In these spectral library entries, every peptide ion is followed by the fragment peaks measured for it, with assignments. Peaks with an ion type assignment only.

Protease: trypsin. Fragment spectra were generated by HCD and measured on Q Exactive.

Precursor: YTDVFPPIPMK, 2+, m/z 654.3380
120.081[157] [F immonium]
129.103[42] [y1-18]
130.087[38] [y1-17]
136.076[638] [Y immonium]
147.113[99] [y1]
183.150[19] [int. PI-28]
187.108[91] [int. DV-28]
201.105[41] [int. PM-28]
211.144[22] [int. PI]
215.103[38] [int. DV]
217.081[32] [int. TD]
217.134[20] [int. FP-28]
229.100[45] [int. PM]
237.124[319] [a2]
245.129[42] [int. FP]
247.108[99] [b2-18]
247.143[29] [int. VF]
265.119[164] [b2]
278.154[56] [y2]
308.197[216] [int. PPI]
316.151[105] [int. TDV]
341.702[32] [y6^2+]
342.180[44] [int. FPP]
357.198[25] [y3-18]
362.133[178] [b3-18]
375.207[565] [y3]
380.146[384] [b3]
451.220[156] [a4]
455.267[76] [int. FPPI]
463.219[29] [int. TDVF]
479.214[79] [b4]
536.292[21] [int. PPIPM]
585.347[79] [y5]
608.274[23] [b5-18]
682.396[1000] [y6]
829.465[315] [y7]
928.537[72] [y8]
1043.561[211] [y9]
1144.615[57] [y10]
Conf.: 0.99

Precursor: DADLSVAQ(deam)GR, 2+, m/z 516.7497
158.093[90] [y1-17]
159.077[460] [a2]
173.092[66] [int. AQ(deam)-28]
175.119[217] [y1]
183.113[34] [int. LS-18]
187.072[432] [b2]
201.088[108] [int. AQ(deam)]
201.124[200] [int. LS]
229.117[123] [int. DL]
232.141[202] [y2]
302.099[700] [b3]
361.184[69] [y3]
387.191[58] [int. ADLS]
432.221[325] [y4]
531.290[333] [y5]
618.322[1000] [y6]
731.405[290] [y7]
846.433[266] [y8]
Conf.: 0.99